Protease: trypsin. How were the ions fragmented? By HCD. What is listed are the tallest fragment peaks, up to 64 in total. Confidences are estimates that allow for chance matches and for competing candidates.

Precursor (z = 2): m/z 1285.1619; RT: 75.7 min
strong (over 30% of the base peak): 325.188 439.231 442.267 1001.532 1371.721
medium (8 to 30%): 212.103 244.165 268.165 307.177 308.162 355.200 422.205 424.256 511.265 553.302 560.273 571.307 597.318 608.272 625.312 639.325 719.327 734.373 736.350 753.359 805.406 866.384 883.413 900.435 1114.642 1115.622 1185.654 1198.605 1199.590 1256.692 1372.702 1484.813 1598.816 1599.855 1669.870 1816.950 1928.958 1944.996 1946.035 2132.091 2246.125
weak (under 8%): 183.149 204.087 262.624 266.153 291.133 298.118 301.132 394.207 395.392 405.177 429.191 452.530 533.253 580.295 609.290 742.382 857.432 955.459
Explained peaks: 1001.532: y9 | 325.188: b3 | 442.267: y4 | 1371.721: y13 | 439.231: b4 | 1669.870: y16 | 1816.950: y17 | 244.165: y2 | 625.312: b5 | 424.256: y4-H2O | 1256.692: y12 | 308.162: b3-NH3 | 560.273: internal-PVAYE | 422.205: b4-NH3 | 1185.654: y11 | 805.406: y7 | 736.350: b6-NH3 | 553.302: y5-H2O | 734.373: y6 | 1484.813: y14 | 571.307: y5 | 307.177: b3-H2O | 753.359: b6 | 268.165: internal-PVA | 1944.996: y18 | 1198.605: b10 | 511.265: internal-PINW | 883.413: b7-NH3 | 900.435: b7 | 639.325: internal-PINWQ | 597.318: a5 | 212.103: b2 | 301.132: internal-NW | 429.191: internal-NWQ | 533.253: internal-WQFA
Candidate: NPINWQFANIDAALPVAYEPTPK, 0.99
Molecular formula: C120H177N29O34
Monoisotopic mass: 2568.3013 Da
Measured neutral mass: 2568.309 Da
Residues whose order the peaks leave open: N1-P2, A8-N9, A13-L14, P15-V16, P20-T21, P22-K23